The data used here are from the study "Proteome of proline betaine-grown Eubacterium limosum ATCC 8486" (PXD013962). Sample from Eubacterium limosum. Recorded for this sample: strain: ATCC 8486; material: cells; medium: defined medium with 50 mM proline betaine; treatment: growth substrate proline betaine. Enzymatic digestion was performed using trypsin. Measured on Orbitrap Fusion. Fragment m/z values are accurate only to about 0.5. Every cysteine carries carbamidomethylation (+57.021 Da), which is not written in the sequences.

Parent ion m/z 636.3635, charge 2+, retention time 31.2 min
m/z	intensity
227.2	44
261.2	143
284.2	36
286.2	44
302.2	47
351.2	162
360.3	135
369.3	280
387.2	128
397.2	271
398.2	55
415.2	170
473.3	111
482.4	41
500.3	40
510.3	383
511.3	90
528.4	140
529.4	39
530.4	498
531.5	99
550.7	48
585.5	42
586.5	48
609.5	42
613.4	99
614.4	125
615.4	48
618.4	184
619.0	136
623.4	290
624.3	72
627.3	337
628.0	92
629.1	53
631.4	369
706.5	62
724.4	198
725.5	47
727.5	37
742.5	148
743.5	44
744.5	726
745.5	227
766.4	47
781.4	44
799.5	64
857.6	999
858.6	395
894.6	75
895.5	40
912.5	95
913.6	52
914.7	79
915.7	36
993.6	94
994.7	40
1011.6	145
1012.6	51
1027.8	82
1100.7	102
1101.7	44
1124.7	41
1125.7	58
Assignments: y8 = 857.6, y7 = 744.5, y5 = 530.4, y8 iso1 = 858.6, b5-H2O = 510.3, y6 = 631.4, p-H2O++ = 627.3, b6-H2O = 623.4, b4-H2O = 397.2, y7 iso1 = 745.5, b7-H2O = 724.4, b4 = 415.2, b7 = 742.5, b10 = 1011.6, y2 = 261.2, b5 = 528.4, y3 = 360.3, a4 = 387.2, y6-NH3 = 614.4, y4 = 473.3, y5 iso1 = 531.5, y6-H2O or a6 = 613.4, b9 = 912.5, b10-H2O = 993.6, b5-H2O iso1 = 511.3, y10 = 1027.8, b9-H2O = 894.6, b6-H2O iso1 = 624.3, b8 = 799.5, b9 iso1 = 913.6, b10 iso1 = 1012.6, y6-NH3 iso1 = 615.4, b3 = 302.2, b8-H2O = 781.4, b2-H2O = 227.2, b7 iso1 = 743.5, y11-H2O = 1124.7, b10-H2O iso1 = 994.7, a5 = 500.3, b5 iso1 = 529.4, y7-NH3 = 727.5, b3-H2O = 284.2
Assignment: EDGILLTGLVNK (0.99)
Molecular formula: C56H98N14O19
Intensity explained: 81%
Taxon: Eubacterium limosum
Observed mass: 1270.712 Da
Residues the ladder does not order: E1-D2, N11-K12